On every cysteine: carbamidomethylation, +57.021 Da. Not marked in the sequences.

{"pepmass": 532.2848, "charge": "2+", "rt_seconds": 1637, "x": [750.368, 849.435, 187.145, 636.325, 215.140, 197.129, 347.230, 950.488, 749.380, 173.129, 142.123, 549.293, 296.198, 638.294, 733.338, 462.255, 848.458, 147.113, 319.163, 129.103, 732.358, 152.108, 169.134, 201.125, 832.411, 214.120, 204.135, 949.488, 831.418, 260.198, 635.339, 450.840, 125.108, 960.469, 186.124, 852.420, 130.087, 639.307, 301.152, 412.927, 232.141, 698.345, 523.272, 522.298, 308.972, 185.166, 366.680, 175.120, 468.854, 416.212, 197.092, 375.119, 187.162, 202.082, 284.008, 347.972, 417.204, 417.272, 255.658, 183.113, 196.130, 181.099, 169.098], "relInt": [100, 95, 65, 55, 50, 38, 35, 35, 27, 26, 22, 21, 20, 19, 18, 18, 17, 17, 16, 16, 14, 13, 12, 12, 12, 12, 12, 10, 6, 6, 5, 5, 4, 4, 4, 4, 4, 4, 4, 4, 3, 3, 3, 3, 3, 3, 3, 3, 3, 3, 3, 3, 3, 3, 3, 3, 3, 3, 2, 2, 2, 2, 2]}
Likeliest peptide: LTVNSSN(+0.98)SIK
Confidence: 90%
Matched intensity: 75%; Species: Homo sapiens; Measured neutral mass: 1062.555 Da
Identified fragments: y1-H2O 129.103, y1-NH3 130.087, y1 147.113, TV-CO internal 173.129, TV-H2O internal 183.113, VN-CO internal 186.124, a2 187.145, b2-H2O 197.129, TV internal 201.125, NS internal 202.082, VN internal 214.120, b2 215.140, y2 260.198, b3-H2O 296.198, VNS internal 301.152, y3 347.230, y7-H2O^2 366.680, y8-H2O^2 416.212, y4 462.255, y5 549.293, y6 636.325, y7-H2O 732.358, y7-NH3 733.338, y7 750.368, y8-H2O 831.418, y8-NH3 832.411, y8 849.435, y9 950.488

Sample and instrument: Organism: Homo sapiens. Proteins were cut into peptides with trypsin. Frag. method: HCD.